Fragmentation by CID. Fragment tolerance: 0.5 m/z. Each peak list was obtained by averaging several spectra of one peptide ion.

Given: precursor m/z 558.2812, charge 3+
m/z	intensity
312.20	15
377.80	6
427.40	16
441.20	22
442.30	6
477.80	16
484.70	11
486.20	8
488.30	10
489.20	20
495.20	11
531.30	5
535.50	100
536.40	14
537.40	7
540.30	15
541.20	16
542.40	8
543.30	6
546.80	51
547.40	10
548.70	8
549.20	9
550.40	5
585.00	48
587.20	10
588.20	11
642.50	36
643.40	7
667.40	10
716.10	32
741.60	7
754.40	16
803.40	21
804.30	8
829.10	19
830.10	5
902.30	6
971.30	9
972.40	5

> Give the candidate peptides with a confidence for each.
QDFNVTDVSLLEHR (prob. 0.99)

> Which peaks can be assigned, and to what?
y9²⁺ at 535.50; y10²⁺ at 585.00; y3 at 441.20; y6 at 754.40; y7²⁺ at 427.40; y2 at 312.20; y8²⁺ at 484.70; b5-NH3 at 587.20; y5 at 667.40; b8-NH3 at 902.30; y3+i at 442.30; y6²⁺ at 377.80

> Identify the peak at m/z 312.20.
Identity of m/z 312.20: y2 - the last 2 residues (HR), charge 1+.

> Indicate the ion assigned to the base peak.
m/z 535.50 corresponds to y9²⁺, i.e. the last 9 residues (TDVSLLEHR), charge 2+.